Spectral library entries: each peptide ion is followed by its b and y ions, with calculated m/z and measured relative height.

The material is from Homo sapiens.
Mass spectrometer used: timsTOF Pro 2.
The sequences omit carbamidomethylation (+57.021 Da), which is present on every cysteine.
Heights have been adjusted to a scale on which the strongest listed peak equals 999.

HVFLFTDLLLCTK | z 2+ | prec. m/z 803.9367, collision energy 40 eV
#1 237.135[878] b2
#2 384.203[711] b3
#3 408.191[394] y3
#4 497.287[878] b4
#5 521.275[999] y4
#6 644.355[878] b5
#7 745.403[151] b6
#8 747.443[590] y6
#9 860.430[379] b7
#10 963.518[166] y8
#11 973.514[333] b8
#12 1086.598[333] b9
#13 1110.586[424] y9
#14 1223.670[818] y10
#15 1370.739[636] y11
#16 1469.807[394] y12

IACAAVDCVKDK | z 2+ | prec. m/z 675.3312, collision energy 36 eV
#1 345.159[415] b3
#2 390.235[792] y3
#3 489.303[999] y4
#4 649.334[471] y5
#5 764.361[942] y6
#6 863.429[189] y7
#7 934.466[999] y8
#8 1005.503[490] y9
#9 1165.534[452] y10
#10 1236.571[471] y11

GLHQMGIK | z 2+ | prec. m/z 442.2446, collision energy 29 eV
#1 260.197[88] y2
#2 308.172[508] b3
#3 317.218[403] y3
#4 436.230[430] b4
#5 448.259[999] y4
#6 567.271[237] b5
#7 576.317[543] y5
#8 624.292[421] b6
#9 713.376[500] y6

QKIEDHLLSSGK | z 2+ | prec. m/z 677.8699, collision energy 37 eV
#1 291.166[728] y3
#2 378.198[814] y4
#3 491.282[999] y5
#4 499.287[899] b4
#5 604.366[871] y6
#6 614.314[143] b5
#7 741.425[414] y7
#8 856.452[300] y8
#9 985.495[856] y9
#10 1064.573[371] b9
#11 1098.579[557] y10

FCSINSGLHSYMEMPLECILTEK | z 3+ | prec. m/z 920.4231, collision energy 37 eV
#1 308.106[530] b2
#2 377.203[734] y3
#3 551.794[361] y9^2
#4 603.371[241] y5
#5 617.315[277] y10^2
#6 633.782[397] b11^2
#7 699.302[590] b12^2
#8 763.824[722] b13^2
#9 829.344[770] b14^2
#10 892.444[301] y7
#11 1016.462[325] b9
#12 1102.581[277] y9
#13 1103.494[445] b10
#14 1126.523[337] y19^2
#15 1183.065[999] y20^2
#16 1226.581[120] y21^2
#17 1233.622[337] y10
#18 1306.597[698] y22^2
#19 1526.640[433] b13
#20 1657.681[132] b14

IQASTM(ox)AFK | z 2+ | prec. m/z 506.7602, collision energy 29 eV
#1 294.181[651] y2
#2 365.218[209] y3
#3 501.267[217] b5
#4 512.254[689] y4
#5 613.301[372] y5
#6 700.333[899] y6
#7 771.371[999] y7
#8 899.429[496] y8